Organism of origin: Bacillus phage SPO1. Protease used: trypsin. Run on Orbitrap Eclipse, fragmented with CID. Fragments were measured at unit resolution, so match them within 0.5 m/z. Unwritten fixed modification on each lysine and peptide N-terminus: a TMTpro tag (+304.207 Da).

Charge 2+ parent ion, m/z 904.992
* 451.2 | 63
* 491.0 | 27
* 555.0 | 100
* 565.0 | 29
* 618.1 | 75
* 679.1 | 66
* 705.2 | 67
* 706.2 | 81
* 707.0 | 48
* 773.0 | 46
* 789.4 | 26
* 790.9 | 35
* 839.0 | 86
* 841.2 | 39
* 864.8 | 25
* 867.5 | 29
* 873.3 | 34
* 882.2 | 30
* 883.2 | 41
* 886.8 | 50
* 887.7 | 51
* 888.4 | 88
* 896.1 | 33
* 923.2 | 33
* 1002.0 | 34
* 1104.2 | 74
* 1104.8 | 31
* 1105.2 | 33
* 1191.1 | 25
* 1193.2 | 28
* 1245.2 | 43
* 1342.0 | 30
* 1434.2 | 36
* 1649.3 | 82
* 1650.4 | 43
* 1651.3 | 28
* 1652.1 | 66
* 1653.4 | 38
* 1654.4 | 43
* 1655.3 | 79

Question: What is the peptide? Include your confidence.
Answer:
* ANQSPAQENNK	0.99

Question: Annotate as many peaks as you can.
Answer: [(451.2, "y1"), (565.0, "y2"), (679.1, "y3"), (1104.2, "y7"), (618.1, "b3"), (705.2, "b4"), (873.3, "b6"), (896.1, "precursor-H2O++")]

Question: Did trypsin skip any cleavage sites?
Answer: No missed sites.

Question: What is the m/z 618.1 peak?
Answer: The ion at m/z 618.1 is b3, corresponding to the first 3 residues (ANQ), charge 1+.

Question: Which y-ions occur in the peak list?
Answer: y1, y2, y3 and y7.